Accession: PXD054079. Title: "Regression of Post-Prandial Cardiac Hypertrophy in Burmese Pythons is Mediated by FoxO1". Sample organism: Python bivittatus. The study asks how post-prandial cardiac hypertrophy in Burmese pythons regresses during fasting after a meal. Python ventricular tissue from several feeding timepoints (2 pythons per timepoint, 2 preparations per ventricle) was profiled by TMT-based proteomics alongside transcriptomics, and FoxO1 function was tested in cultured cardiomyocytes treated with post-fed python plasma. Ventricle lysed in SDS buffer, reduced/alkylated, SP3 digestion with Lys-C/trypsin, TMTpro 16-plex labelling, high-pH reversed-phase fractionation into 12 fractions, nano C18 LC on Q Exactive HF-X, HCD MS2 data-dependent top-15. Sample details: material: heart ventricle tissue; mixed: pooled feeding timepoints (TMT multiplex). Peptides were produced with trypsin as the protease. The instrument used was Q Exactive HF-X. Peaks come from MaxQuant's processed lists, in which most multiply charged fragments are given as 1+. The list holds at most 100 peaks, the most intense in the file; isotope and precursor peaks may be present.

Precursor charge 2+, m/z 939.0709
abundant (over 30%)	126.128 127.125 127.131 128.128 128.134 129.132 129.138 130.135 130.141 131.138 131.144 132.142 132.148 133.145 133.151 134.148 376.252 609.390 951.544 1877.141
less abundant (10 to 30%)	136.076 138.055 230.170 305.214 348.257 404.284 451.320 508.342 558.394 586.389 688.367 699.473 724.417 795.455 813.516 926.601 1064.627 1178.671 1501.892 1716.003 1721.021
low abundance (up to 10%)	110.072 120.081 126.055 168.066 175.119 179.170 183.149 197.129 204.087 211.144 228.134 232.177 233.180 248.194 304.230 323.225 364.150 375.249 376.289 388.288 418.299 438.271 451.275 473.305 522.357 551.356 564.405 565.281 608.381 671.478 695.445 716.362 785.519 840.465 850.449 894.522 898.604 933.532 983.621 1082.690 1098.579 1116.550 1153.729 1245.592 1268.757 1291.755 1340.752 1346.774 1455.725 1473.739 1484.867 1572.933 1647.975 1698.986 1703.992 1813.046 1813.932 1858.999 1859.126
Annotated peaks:
376.252,b1
134.148,reporter ion
133.145,reporter ion
131.138,reporter ion
127.125,reporter ion
132.148,reporter ion
133.151,reporter ion
128.128,reporter ion
130.141,reporter ion
129.132,reporter ion
132.142,reporter ion
130.135,reporter ion
131.144,reporter ion
1877.141,precursor
128.134,reporter ion
129.138,reporter ion
126.128,reporter ion
127.131,reporter ion
951.544,y7
609.390,y3
586.389,b3
1501.892,y12
305.214,cleaved tag
795.455,y5
451.320,y1
348.257,a1
813.516,b5
699.473,b4
1178.671,y9
508.342,y2
724.417,y4
926.601,b6
1064.627,y8
558.394,a3
1291.755,y10
438.271,int. PIIN
894.522,y6
1082.690,b8
983.621,b7
211.144,int. PI
1268.757,b10
183.149,int. PI-28
473.305,b2
551.356,int. PIINI
671.478,a4
1153.729,b9
228.134,int. IN
898.604,a6
785.519,a5
1484.867,y12-17
608.381,int. PIINIG
933.532,y7-18
ID: [+304.2071]-APIINIGVADTGK[+304.2071]
Match probability: 0.99
Next best: none found
Calculated monoisotopic mass: 1876.1279 Da
Precursor error: -0.3 ppm
Matched intensity: 86%
Backbone bonds with an ion: 12 of 12
Precursor neutral mass: 1876.127 Da
Order not shown by the fragments: none